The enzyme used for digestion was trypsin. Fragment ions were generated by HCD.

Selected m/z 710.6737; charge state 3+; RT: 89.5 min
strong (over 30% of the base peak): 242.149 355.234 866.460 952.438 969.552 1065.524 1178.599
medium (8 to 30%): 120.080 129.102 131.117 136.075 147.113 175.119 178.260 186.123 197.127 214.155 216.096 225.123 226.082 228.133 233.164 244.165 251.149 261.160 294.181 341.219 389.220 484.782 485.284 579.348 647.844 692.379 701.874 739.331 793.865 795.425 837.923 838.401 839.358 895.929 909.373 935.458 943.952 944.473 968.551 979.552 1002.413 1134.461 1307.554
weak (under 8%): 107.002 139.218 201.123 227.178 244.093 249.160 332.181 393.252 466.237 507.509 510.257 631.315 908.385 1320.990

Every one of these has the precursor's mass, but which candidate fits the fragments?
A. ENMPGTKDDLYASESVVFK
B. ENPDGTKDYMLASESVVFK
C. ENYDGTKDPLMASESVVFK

Candidate B, ENPDGTKDYMLASESVVFK. Compare the matched b and y ions: 9 for A, 11 for B and 9 for C.

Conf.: 99%
Assignments: y8 (866.460), y7 (795.425), b2-H2O (226.082), immonium Y (136.075), y9 (979.552), immonium F (120.080), y17++ (943.952), b9-H2O (1002.413), y1-H2O (129.102), y15++ (837.923), b8-H2O (839.358), y17-NH3++ (935.458), y5 (579.348), y3++ (197.127), y1 (147.113), a2 (216.096), y2 (294.181), y3 (393.252), b2 (244.093)